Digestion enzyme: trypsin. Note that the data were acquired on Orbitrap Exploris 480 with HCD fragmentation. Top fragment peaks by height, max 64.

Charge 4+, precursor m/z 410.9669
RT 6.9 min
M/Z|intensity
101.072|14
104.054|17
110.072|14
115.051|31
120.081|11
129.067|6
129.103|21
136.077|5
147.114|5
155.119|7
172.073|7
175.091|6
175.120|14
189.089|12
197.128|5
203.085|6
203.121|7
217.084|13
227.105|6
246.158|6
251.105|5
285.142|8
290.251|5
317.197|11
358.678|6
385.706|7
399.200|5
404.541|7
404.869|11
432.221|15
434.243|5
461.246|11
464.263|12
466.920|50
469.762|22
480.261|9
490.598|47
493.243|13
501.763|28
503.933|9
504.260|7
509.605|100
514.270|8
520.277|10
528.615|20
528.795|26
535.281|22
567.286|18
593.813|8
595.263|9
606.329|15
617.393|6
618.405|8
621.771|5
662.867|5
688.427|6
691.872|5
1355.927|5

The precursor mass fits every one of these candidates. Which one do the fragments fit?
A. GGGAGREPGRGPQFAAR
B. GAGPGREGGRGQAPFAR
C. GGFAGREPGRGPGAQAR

Select A (GGGAGREPGRGPQFAAR).

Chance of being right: 0.99
Assignments: [(101.072, "Q immonium"), (115.051, "b2"), (120.081, "F immonium"), (129.067, "int. GA"), (172.073, "b3"), (175.120, "y1"), (227.105, "int. EP"), (246.158, "y2"), (317.197, "y3"), (464.263, "y4"), (466.920, "y13 3+"), (480.261, "y9 2+"), (490.598, "y14 3+"), (509.605, "y15 3+"), (520.277, "y10-NH3 2+"), (528.615, "y16 3+"), (528.795, "y10 2+")]